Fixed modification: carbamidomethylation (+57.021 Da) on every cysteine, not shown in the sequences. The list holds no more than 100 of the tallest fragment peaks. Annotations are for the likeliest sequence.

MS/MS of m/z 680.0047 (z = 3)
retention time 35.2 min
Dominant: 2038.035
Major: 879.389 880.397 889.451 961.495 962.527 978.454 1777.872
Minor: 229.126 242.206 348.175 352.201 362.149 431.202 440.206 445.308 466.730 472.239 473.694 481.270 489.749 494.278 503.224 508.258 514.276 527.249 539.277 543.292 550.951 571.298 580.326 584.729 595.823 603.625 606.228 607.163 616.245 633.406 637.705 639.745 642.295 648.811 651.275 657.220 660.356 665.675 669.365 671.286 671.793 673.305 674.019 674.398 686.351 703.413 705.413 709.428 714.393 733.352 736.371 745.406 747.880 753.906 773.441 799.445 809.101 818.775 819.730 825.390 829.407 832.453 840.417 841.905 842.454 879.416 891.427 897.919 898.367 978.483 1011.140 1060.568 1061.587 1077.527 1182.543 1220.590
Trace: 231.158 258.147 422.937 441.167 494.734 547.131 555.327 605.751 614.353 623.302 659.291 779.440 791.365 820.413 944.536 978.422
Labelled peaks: 703.413 = y6, 352.201 = y6++, 832.453 = y7, 961.495 = y8, 1060.568 = y9, 580.326 = y10++, 651.275 = b5, 879.389 = b7, 440.206 = b7++, 978.454 = b8, 1077.527 = b9, 539.277 = b9++, 472.239 = y8-H2O++, 571.298 = y10-H2O++, 659.291 = b11-H2O++
ID: YRSEDLDVVEEEADLKK, probability 0.90
Mods: none; Chemical formula: C87H140N22O34; Monoisotopic mass: 2036.9902 Da; Intensity explained: 18%; Stretches of unproven order: Y1-D5, L6-D7, E12-K17

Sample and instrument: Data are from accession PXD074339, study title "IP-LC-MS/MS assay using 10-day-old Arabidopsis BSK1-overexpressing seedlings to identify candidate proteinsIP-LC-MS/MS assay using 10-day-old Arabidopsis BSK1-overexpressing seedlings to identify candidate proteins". The sample derives from Arabidopsis thaliana. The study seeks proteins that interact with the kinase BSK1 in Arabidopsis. Experimental condition: material: seedlings; time: 10 days; extract: anti-GFP immunoprecipitation. Protease used: trypsin. Instrument used: timsTOF Pro. Fragmentation used: CID.